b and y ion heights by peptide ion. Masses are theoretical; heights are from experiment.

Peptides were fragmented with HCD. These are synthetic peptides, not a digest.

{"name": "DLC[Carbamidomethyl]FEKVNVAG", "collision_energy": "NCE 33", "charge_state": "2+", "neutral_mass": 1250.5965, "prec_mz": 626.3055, "ms2": {"147.076": [96, "y2"], "229.118": [69, "b2"], "246.145": [32, "y3"], "360.188": [3, "y4"], "389.149": [85, "b3"], "397.181": [4, "b6^2"], "446.715": [5, "b7^2"], "459.256": [2, "y5"], "503.737": [27, "b8^2"], "512.250": [3, "y9^2"], "536.217": [12, "b4"], "553.271": [15, "b9^2"], "587.351": [20, "y6"], "665.260": [22, "b5"], "716.394": [24, "y7"], "793.355": [10, "b6"], "863.462": [29, "y8"], "892.423": [46, "b7"], "1006.466": [100, "b8"], "1023.493": [16, "y9"], "1105.535": [18, "b9"]}}

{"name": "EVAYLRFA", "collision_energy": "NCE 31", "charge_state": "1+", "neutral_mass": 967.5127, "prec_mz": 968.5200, "ms2": {"229.118": [30, "b2"], "237.123": [16, "y2"], "300.155": [97, "b3"], "393.224": [25, "y3"], "463.219": [54, "b4"], "506.309": [20, "y4"], "576.303": [17, "b5"], "732.404": [99, "b6"], "740.409": [15, "y6"], "839.477": [100, "y7"], "879.472": [35, "b7"]}}

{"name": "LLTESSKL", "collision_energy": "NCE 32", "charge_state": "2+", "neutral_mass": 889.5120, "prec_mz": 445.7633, "ms2": {"132.102": [7, "y1"], "227.175": [31, "b2"], "260.197": [28, "y2"], "328.223": [3, "b3"], "332.679": [1, "y6^2"], "347.229": [16, "y3"], "380.216": [10, "b7^2"], "434.261": [39, "y4"], "563.304": [18, "y5"], "664.351": [100, "y6"], "759.425": [11, "b7"], "777.435": [24, "y7"]}}

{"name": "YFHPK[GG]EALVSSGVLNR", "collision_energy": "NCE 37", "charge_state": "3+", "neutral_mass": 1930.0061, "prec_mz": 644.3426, "ms2": {"175.119": [14, "y1"], "289.162": [6, "y2"], "311.139": [3, "b2"], "402.246": [17, "y3"], "448.198": [33, "b3"], "494.238": [3, "b7^2"], "501.314": [9, "y4"], "545.251": [1, "b4"], "558.336": [33, "y5"], "645.368": [42, "y6"], "732.400": [100, "y7"], "787.389": [3, "b5"], "831.468": [30, "y8"], "916.431": [5, "b6"], "944.552": [4, "y9"], "987.468": [14, "b7"], "1015.589": [3, "y10"], "1100.552": [10, "b8"], "1144.632": [3, "y11"]}}

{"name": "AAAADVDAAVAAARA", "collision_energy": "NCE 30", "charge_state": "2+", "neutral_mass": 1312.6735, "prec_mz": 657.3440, "ms2": {"143.081": [31, "b2"], "214.119": [53, "b3"], "246.156": [3, "y2"], "285.156": [15, "b4"], "317.193": [8, "y3"], "388.230": [15, "y4"], "400.183": [25, "b5"], "459.267": [36, "y5"], "499.251": [11, "b6"], "558.336": [32, "y6"], "612.820": [1, "b14^2"], "614.278": [10, "b7"], "629.373": [37, "y7"], "685.315": [6, "b8"], "700.410": [39, "y8"], "756.352": [4, "b9"], "815.437": [100, "y9"], "855.421": [2, "b10"], "914.505": [37, "y10"], "1029.532": [54, "y11"], "1100.569": [27, "y12"], "1171.607": [10, "y13"]}}

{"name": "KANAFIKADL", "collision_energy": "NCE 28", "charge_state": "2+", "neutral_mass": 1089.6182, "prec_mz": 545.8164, "ms2": {"132.102": [13, "y1"], "200.139": [17, "b2"], "247.129": [26, "y2"], "314.182": [7, "b3"], "318.166": [8, "y3"], "385.219": [9, "b4"], "387.237": [2, "b7^2"], "422.756": [33, "b8^2"], "446.261": [44, "y4"], "480.269": [100, "b9^2"], "532.288": [16, "b5"], "559.345": [19, "y5"], "645.372": [49, "b6"], "706.413": [16, "y6"], "773.467": [18, "b7"], "777.451": [9, "y7"], "844.504": [9, "b8"], "891.493": [21, "y8"], "959.531": [3, "b9"], "962.531": [24, "y9"]}}